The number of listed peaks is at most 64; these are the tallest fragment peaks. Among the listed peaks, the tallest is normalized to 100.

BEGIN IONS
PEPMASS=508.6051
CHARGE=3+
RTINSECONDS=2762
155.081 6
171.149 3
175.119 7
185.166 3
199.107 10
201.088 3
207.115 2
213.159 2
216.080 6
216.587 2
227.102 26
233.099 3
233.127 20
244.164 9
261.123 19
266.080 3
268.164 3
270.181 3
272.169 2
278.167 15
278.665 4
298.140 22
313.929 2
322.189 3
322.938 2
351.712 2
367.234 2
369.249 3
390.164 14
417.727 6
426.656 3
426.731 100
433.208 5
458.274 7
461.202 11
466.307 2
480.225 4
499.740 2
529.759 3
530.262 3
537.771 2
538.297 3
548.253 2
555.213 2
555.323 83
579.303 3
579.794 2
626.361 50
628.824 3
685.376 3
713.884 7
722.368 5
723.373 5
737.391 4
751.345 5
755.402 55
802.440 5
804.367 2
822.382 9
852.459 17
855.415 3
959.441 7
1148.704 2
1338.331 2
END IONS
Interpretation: PGLVVVHAEDGTTTK
Estimated confidence: 90%
Modified residues: none
Formula: C66H110N18O23
Monoisotopic mass: 1522.7991 Da
Mass error: -3.7 ppm
Intensity explained: 10%
Cleavages seen: 8 of 14
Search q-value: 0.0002
Peak assignments: 822.38 y8 | 959.44 y9 | 713.88 y14^2 | 155.08 b2 | 751.35 y7 | 480.23 y9^2 | 579.30 y11^2 | 628.82 y12^2 | 685.38 y13^2 | 530.26 y10^2 iso1 | 529.76 y10^2 | 268.16 b3 | 466.31 b5 | 804.37 y8-H2O | 367.23 b4 | 351.71 b7^2

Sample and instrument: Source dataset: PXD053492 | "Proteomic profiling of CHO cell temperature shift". The sample comes from Cricetulus griseus. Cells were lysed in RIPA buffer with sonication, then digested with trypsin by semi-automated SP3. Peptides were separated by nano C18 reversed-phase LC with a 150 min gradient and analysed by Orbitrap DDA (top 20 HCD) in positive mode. Sample details: strain: CHO-K1 (monoclonal antibody producing); material: cells; medium: SFM-II; treatment: temperature shift to 31 °C. For digestion, trypsin was used. MS2 spectra: HCD, acquired on Orbitrap Eclipse.